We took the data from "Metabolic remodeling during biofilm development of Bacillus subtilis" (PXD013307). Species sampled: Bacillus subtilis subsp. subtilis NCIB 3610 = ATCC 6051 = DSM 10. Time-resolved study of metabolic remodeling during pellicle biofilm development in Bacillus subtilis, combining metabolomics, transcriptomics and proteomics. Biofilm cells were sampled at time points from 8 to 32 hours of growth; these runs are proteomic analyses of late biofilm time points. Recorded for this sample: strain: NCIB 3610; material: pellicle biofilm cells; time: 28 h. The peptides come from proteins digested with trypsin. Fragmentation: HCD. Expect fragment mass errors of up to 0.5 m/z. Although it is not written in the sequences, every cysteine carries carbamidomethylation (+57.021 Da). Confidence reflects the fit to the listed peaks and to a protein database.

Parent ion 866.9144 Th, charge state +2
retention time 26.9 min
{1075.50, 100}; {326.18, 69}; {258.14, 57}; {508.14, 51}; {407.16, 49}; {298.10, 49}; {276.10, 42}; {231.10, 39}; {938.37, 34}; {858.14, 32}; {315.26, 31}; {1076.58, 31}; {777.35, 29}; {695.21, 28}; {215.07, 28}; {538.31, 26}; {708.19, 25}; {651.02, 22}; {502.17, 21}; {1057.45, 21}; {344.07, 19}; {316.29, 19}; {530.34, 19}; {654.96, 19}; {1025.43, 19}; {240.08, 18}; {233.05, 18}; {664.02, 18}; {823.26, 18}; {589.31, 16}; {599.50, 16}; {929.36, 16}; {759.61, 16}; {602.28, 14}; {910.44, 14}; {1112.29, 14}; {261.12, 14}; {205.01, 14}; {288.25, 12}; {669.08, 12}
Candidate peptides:
* LTEWKHDDSITMEK (confidence 99%)
Modifications: none; Share of listed intensity explained: 69%; Order taken from the database: L1-T2, S9-I10, E13-K14
Assignments: {"y2": 276.10, "y3": 407.16, "y4": 508.14, "y6": 708.19, "y7": 823.26, "y8": 938.37, "y9": 1075.50, "y9^2": 538.31, "y10^2": 602.28, "y11^2": 695.21, "b2": 215.07, "b3": 344.07, "b4": 530.34, "b7": 910.44, "b8": 1025.43, "b11^2": 664.02, "y2-H2O": 258.14, "y9-H2O": 1057.45, "b3-H2O": 326.18, "b6-H2O": 777.35, "a4": 502.17, "parent-H2O^2": 858.14, "y9 iso1": 1076.58}